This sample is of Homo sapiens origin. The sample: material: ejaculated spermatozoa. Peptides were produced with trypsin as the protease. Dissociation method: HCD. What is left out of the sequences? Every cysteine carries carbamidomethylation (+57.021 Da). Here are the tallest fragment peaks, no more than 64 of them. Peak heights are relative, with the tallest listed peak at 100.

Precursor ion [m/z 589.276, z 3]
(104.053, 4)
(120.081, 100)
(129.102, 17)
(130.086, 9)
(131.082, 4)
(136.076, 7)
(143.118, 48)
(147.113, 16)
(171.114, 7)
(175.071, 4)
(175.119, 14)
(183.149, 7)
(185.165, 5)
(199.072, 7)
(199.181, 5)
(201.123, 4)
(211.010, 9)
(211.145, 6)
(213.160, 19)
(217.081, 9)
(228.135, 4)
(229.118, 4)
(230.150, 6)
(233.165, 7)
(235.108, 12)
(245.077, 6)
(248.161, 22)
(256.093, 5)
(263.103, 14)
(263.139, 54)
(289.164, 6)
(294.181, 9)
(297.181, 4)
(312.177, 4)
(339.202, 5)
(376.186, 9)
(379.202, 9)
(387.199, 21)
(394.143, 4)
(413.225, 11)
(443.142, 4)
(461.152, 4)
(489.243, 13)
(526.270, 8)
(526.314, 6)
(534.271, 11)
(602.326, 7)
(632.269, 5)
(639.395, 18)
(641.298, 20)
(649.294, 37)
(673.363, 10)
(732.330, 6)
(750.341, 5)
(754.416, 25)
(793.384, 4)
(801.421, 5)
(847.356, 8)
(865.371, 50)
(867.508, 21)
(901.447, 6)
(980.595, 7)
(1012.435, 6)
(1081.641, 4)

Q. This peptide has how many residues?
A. 14 residues long.

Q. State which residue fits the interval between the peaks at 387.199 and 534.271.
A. The two peaks differ by 147.072; this matches phenylalanine (F), residue mass 147.068.

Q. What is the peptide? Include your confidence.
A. RTEFDTDFLDFMTK (0.99)

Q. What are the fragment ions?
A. 120.081 [imm F], 865.371 [b7], 649.294 [b5], 248.161 [y2], 387.199 [b3], 641.298 [y5], 129.102 [y1-H2O], 147.113 [y1], 263.103 [int(FD)], 235.108 [int(FD-CO)], 534.271 [b4], 379.202 [y3], 376.186 [int(DFL)], 217.081 [int(DT)], 130.086 [y1-NH3], 526.270 [y4], 847.356 [b7-H2O], 199.072 [int(DT-H2O)], 230.150 [y2-H2O], 901.447 [y7], 732.330 [b6-H2O], 1012.435 [b8], 750.341 [b6], 632.269 [b5-NH3], 104.053 [imm M], 201.123 [int(LD-CO)], 229.118 [int(LD)], 394.143 [int(DFM)]

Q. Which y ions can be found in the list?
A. y1, y2, y3, y4, y5 and y7.

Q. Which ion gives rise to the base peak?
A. m/z 120.081 is assigned as imm F, that is, the immonium ion of phenylalanine.

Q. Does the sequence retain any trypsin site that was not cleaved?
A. Total missed: 1 (after R1).